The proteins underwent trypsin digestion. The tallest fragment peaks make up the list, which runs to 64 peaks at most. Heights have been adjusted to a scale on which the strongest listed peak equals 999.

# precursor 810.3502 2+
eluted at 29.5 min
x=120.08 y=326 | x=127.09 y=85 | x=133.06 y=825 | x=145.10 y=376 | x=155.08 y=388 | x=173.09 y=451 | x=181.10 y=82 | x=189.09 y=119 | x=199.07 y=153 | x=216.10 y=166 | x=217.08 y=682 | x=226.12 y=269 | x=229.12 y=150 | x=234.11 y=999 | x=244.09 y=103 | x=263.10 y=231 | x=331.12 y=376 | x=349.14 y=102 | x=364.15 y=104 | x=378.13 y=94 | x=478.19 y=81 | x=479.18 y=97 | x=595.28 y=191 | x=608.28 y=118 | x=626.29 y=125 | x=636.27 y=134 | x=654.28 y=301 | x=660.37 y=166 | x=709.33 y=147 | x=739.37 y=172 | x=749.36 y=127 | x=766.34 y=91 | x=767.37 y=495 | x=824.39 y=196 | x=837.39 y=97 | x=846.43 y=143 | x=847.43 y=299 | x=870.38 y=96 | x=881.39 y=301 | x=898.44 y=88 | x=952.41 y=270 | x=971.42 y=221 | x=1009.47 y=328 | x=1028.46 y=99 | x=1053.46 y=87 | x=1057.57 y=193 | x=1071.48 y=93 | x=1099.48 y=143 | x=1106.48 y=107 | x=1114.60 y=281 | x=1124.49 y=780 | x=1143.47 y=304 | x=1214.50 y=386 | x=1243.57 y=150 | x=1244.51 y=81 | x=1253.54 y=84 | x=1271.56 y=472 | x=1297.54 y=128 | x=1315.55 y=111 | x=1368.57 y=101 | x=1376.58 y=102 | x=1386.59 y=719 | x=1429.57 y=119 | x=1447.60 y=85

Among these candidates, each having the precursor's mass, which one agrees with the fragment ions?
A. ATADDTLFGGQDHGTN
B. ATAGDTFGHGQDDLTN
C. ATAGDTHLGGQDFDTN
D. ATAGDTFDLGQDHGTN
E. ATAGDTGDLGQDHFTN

Candidate C. Looking at matched b and y ions, we get 6 for A, 6 for B, 13 for C, 6 for D and 6 for E.

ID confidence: near certain
Peaks accounted for: 133.06: y1, 234.11: y2, 349.14: y3, 1376.58: y13, 1447.60: y14, 173.09: b2, 654.28: b7, 767.37: b8, 824.39: b9, 1009.47: b11, 1124.49: b12, 1271.56: b13, 1386.59: b14, 216.10: y2-H2O, 217.08: y2-NH3, 331.12: y3-H2O, 478.19: y4-H2O, 479.18: y4-NH3, 155.08: b2-H2O, 226.12: b3-H2O, 636.27: b7-H2O, 749.36: b8-H2O, 1106.48: b12-H2O, 1253.54: b13-H2O, 1368.57: b14-H2O, 145.10: a2, 626.29: a7, 739.37: a8, 1243.57: a13, 244.09: int(QD), 263.10: int(DF), 364.15: int(FDT), 378.13: int(DFD), 120.08: imm. F